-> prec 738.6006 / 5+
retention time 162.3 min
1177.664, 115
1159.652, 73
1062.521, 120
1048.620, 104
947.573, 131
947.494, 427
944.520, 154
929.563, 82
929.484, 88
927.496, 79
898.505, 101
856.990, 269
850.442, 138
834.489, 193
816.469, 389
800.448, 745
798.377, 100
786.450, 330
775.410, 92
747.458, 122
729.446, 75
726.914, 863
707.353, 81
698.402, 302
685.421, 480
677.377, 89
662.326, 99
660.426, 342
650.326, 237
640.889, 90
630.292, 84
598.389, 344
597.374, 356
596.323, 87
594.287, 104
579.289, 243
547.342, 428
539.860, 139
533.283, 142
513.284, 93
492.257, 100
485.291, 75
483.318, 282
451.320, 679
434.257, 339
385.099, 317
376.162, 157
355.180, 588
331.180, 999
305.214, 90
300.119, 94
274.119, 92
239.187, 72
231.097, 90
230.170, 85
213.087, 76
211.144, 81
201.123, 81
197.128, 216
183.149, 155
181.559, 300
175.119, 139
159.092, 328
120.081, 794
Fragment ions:
120.081  imm(F)
159.092  imm(W)
201.123  int. LS
213.087  int. TE-H2O
231.097  int. TE
274.119  int. SW
305.214  tag ion
451.320  y1
483.318  b3^2+
539.860  b4^2+
597.374  b5^2+
598.389  y2
640.889  b6^2+
685.421  y3
698.402  b7^2+
726.914  b8^2+
800.448  b9^2+
816.469  y4
856.990  b10^2+
898.505  b11-H2O^2+
927.496  y5-NH3
944.520  y5
ID: [+304.2071]-K[+304.2071]IDLDSDGFLTESELSSWIQMSFK[+304.2071]
ID confidence: 99%
Modifications: a TMTpro tag on the N-terminus, a TMTpro tag on K1 and a TMTpro tag on K24
Chemical formula: C148[13C]21H265N31[15N]6O51S
Theoretical neutral mass: 3687.9528 Da
Backbone bonds with an ion: 13 of 23
Source protein: Reticulocalbin-2 (RCN2, Q14257)
Position in protein: 72-95
Precursor neutral mass: 3687.967 Da

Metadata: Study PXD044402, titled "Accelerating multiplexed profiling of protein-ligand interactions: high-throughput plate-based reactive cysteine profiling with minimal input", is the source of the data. The sample was taken from Homo sapiens. The sample: strain: HEK293T; material: cell lysate; extract: DBIA-labelled cysteine peptides, streptavidin enrichment. Proteins were subjected to digestion with trypsin. Acquired on Orbitrap Eclipse with HCD.